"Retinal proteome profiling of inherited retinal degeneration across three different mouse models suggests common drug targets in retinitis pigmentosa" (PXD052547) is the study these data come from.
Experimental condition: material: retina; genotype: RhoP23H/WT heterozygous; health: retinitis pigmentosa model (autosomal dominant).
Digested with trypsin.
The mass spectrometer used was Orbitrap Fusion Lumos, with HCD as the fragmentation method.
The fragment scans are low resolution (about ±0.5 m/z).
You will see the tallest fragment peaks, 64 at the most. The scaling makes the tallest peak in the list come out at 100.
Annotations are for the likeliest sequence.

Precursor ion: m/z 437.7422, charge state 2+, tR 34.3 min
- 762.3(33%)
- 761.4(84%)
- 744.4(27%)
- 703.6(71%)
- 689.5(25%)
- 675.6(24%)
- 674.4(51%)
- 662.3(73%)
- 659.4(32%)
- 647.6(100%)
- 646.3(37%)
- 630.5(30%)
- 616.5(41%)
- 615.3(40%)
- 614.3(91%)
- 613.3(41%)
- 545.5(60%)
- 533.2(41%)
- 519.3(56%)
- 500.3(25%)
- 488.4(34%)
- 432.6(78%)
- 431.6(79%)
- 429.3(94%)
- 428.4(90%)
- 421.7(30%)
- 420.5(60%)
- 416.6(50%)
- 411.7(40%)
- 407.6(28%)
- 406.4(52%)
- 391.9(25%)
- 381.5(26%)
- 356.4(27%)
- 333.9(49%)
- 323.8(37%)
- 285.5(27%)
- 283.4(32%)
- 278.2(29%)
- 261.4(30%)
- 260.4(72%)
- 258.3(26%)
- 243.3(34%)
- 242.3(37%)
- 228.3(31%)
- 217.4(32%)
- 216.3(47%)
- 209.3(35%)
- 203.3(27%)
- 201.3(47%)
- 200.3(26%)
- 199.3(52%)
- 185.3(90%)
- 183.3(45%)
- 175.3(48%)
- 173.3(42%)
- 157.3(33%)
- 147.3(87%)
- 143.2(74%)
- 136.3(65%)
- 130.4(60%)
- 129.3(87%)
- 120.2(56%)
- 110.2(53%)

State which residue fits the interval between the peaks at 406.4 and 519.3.
The gap is 112.9, which matches leucine or isoleucine (L/I), residue mass 113.1.

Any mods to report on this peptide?
No, none.

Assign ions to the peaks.
y(1) 147.3
y(2) 278.2
y(3) 406.4
y(4) 519.3
y(5) 647.6
y(6) 761.4
y(6)^2 381.5
b(2) 228.3
b(3) 356.4
y(6)-NH3 744.4
y(6) M+1 762.3

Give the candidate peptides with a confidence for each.
INQIQMK (0.85); QSRGADLK (0.10)
The fragments do not clearly separate these candidates.

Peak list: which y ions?
y1, y2, y3, y4, y5 and y6.

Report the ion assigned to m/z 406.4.
m/z 406.4: y(3), the last 3 residues (QMK), charge 1+.